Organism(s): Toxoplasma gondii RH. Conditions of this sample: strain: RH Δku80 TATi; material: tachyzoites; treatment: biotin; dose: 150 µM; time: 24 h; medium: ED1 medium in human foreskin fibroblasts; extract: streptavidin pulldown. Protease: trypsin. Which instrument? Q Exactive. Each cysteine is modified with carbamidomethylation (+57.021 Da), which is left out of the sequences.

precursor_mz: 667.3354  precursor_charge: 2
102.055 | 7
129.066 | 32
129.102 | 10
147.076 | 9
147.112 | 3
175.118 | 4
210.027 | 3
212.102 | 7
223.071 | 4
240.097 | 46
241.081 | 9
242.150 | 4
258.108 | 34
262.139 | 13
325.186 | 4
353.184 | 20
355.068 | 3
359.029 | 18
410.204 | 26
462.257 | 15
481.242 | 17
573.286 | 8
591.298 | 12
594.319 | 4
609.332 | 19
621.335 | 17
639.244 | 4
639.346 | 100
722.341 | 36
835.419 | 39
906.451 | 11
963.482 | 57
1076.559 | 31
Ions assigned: 147.112 y1 +K | 262.139 y2 +D | 462.257 y4 +TV | 591.298 y5 +E | 722.341 y6 +M | 835.419 y7 +L | 906.451 y8 +A | 963.482 y9 +G | 1076.559 y10 +L | 258.108 b2 +EQ | 129.102 y1-H2O | 573.286 y5-H2O | 240.097 b2-H2O | 241.081 b2-NH3 | 353.184 b3-H2O | 410.204 b4-H2O | 481.242 b5-H2O | 594.319 b6-H2O | 102.055 a1 | 129.066 internal-GA | 242.150 internal-QL
What it could be:
  EQLGALMETVDK	high
Mods: none; Mass error: -2.5 ppm; Backbone bonds with an ion: 9 of 11; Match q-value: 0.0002; Protein match: Myosin F (BN1205_029490, B9QML2); Organism: Toxoplasma gondii; Precursor neutral mass: 1332.656 Da; Residues whose order the peaks leave open: E1-Q2, T9-V10